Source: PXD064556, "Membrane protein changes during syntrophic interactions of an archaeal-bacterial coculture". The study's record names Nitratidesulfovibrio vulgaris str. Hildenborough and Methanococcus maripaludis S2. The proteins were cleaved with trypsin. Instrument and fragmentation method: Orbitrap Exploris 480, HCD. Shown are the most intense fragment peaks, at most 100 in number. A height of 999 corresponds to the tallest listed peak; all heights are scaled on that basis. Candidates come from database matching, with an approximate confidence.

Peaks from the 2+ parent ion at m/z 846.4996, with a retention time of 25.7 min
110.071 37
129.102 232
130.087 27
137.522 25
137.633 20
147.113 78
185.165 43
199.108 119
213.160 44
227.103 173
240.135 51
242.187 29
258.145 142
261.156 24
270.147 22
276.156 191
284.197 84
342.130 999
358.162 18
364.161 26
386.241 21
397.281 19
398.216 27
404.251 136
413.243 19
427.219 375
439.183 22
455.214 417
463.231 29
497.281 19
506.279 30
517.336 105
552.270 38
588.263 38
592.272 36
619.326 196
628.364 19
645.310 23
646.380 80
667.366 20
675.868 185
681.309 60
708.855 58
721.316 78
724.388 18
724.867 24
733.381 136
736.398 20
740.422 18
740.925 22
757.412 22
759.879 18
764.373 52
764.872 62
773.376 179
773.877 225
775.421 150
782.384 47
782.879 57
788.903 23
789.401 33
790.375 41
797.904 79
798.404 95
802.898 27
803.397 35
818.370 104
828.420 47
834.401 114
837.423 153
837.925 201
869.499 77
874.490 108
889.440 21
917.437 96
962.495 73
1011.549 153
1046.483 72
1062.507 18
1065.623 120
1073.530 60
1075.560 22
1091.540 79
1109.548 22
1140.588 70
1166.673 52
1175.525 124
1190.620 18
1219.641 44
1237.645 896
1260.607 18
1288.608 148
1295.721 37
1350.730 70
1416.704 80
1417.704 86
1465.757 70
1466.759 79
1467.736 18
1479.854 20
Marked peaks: y1 at 147.113, y2 at 261.156, y3 at 398.216, y4 at 497.281, y7 at 869.499, y9 at 1065.623, y10 at 1166.673, y11 at 1295.721, y13²⁺ at 740.422, b2 at 213.160, b3 at 284.197, b4 at 397.281, y1-H2O at 129.102, y1-NH3 at 130.087, a2 at 185.165, imm. H at 110.071, y13²⁺ 13C at 740.925
Candidate: VIALETPVPFKVHNK
Certainty: 90%
Other contenders: nothing close
Calculated mass: 1690.9770 Da | Precursor error: +4.5 ppm | Explained intensity: 10% | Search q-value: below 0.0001 | Taxon: Methanococcus maripaludis | Precursor neutral mass: 1690.985 Da | Stretches of unproven order: V1-I2, P7-V8, P9-K11